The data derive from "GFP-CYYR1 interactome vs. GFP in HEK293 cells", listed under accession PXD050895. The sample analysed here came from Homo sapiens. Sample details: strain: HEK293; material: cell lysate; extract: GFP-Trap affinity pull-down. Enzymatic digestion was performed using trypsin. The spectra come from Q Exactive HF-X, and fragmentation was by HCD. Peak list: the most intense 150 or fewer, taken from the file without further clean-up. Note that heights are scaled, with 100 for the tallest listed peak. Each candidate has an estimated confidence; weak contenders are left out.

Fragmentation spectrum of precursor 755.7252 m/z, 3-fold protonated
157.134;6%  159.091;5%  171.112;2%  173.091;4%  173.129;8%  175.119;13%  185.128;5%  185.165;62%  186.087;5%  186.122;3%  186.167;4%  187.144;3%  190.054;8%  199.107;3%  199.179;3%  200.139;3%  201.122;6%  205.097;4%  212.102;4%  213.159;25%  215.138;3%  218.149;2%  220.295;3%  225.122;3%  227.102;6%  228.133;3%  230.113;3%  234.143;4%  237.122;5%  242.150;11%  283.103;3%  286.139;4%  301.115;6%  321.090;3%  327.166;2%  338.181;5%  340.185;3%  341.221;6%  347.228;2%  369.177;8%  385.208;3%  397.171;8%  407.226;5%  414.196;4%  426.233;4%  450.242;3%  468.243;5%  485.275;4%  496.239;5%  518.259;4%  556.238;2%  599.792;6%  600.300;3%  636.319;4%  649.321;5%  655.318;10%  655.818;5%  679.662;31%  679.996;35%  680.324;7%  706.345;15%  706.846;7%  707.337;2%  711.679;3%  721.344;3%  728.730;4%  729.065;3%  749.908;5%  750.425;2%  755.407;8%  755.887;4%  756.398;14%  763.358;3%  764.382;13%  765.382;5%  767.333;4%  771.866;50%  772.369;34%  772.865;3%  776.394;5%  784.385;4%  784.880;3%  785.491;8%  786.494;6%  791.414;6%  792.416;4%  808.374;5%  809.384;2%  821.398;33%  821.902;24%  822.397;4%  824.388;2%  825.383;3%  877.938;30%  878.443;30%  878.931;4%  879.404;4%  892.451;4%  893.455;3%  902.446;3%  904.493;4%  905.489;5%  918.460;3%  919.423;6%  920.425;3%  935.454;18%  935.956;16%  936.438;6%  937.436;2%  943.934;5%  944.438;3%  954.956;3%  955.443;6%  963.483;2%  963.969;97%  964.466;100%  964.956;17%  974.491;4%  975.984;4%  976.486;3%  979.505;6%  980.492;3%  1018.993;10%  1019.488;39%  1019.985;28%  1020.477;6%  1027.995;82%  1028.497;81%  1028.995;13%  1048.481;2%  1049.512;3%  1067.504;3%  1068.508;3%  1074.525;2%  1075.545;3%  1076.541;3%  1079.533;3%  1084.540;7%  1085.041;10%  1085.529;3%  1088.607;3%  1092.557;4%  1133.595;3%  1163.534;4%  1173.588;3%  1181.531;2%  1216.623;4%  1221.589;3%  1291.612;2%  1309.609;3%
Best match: TAGYYPNPPLVLSSDETLISK [0.65] or FGLNIDRWLTIQSGEQPYK [0.15] or none of these [0.20]
More than one sequence is compatible with the scan.
Measured neutral mass: 2264.154 Da
Fragment matches for the leading candidate:
234.143 y2
347.228 y3
892.451 y8
979.505 y9
1092.557 y10
749.908 y14^2+
173.091 b2
230.113 b3
556.238 b5
767.333 b7
1074.525 b10
1173.588 b11
1075.545 y10-NH3
212.102 b3-H2O
893.455 y8 iso1
1076.541 y10-NH3 iso1
Looks chimeric with: VLQGDLVMNVYRDGAWGAFR, 3+, precursor 756.38. Ions: y1 175.119, b2 213.159, y4 450.242, y5 636.319, y7 764.382, y8 879.404